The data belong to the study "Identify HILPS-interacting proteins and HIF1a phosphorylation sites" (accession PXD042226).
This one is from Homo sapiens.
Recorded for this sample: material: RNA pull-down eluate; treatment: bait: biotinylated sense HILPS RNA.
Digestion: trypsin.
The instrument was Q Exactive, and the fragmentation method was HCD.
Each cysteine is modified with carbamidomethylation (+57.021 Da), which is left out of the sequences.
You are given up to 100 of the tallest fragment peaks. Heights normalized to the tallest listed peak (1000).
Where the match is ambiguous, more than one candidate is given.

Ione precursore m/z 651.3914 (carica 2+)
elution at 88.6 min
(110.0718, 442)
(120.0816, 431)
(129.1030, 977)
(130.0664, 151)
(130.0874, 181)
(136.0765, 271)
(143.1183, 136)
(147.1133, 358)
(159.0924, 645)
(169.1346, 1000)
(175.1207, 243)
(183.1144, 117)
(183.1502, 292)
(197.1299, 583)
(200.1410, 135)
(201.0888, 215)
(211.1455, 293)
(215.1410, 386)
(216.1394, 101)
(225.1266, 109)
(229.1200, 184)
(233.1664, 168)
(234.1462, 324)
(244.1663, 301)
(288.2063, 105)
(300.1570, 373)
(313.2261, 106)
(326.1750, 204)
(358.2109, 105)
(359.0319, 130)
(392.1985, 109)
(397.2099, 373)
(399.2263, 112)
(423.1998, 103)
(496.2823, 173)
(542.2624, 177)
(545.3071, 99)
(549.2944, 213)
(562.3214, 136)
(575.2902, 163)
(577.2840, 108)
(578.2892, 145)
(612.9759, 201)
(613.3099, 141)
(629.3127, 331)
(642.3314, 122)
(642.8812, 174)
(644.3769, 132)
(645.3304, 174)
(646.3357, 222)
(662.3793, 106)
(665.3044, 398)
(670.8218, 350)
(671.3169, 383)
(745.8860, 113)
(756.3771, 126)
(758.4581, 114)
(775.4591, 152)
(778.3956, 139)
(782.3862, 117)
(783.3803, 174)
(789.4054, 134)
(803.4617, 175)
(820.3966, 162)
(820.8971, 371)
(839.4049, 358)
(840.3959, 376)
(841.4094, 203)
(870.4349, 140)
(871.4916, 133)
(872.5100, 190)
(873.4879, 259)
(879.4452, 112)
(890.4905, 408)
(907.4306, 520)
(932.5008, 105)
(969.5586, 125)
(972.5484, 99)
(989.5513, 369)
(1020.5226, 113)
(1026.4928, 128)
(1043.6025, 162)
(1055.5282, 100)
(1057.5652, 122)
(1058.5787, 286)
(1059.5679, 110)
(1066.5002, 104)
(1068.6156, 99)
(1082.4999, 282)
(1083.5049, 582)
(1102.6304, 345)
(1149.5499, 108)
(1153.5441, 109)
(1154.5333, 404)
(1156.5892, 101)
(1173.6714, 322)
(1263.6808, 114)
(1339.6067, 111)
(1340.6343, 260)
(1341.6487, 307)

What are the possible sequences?
1. KALVDILSEVSK, probability 0.99

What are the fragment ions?
147.1133: y1; 234.1462: y2; 549.2944: y5; 662.3793: y6; 775.4591: y7; 890.4905: y8; 989.5513: y9; 1102.6304: y10; 1173.6714: y11; 200.1410: b2; 313.2261: b3; 969.5586: b9; 1068.6156: b10; 129.1030: y1-H2O; 130.0874: y1-NH3; 183.1144: b2-NH3; 642.8812: p-NH3^2